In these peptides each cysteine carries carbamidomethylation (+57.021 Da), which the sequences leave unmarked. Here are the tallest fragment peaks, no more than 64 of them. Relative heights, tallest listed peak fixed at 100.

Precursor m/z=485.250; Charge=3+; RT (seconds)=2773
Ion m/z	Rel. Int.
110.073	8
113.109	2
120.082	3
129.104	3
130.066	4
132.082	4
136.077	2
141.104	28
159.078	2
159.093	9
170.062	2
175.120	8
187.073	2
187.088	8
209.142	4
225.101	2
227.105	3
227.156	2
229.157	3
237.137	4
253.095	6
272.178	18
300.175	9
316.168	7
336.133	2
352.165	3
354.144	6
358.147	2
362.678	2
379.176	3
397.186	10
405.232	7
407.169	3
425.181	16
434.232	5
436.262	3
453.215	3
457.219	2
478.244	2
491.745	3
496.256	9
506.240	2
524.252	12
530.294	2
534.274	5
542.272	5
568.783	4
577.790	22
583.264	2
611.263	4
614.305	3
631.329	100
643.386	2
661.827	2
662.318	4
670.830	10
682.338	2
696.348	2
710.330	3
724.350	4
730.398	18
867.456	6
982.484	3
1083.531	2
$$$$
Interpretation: LWATN[Deamidated]HVPEMVR (confidence 99%)
Modified residues: deamidation on N5; Molecular formula: C65H100N18O18S; Explained intensity: 72%; Bond coverage: 10 of 11
Fragment matches:
- 110.073: immonium H
- 159.093: immonium W
- 175.120: y1
- 209.142: internal HV-CO
- 225.101: internal N[Deamidated]H-CO
- 227.105: internal PE
- 237.137: internal HV
- 253.095: internal N[Deamidated]H
- 272.178: a2
- 300.175: b2
- 316.168: y5^2
- 336.133: internal TN[Deamidated]H-H2O
- 352.165: internal N[Deamidated]HV
- 354.144: internal TN[Deamidated]H
- 358.147: internal PEM
- 362.678: b6^2
- 405.232: y3
- 425.181: internal ATN[Deamidated]H
- 434.232: y7^2
- 453.215: internal TN[Deamidated]HV
- 457.219: internal VPEM
- 491.745: y8^2
- 534.274: y4
- 542.272: y9^2
- 568.783: y10-H2O^2
- 577.790: y10^2
- 614.305: y5-NH3
- 631.329: y5
- 661.827: y11-H2O^2
- 662.318: y11-NH3^2
- 670.830: y11^2
- 696.348: a6
- 724.350: b6
- 730.398: y6
- 867.456: y7
- 982.484: y8
- 1083.531: y9

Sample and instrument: Biological source: Homo sapiens. Proteins were subjected to digestion with trypsin. The technique used to fragment the peptides was HCD.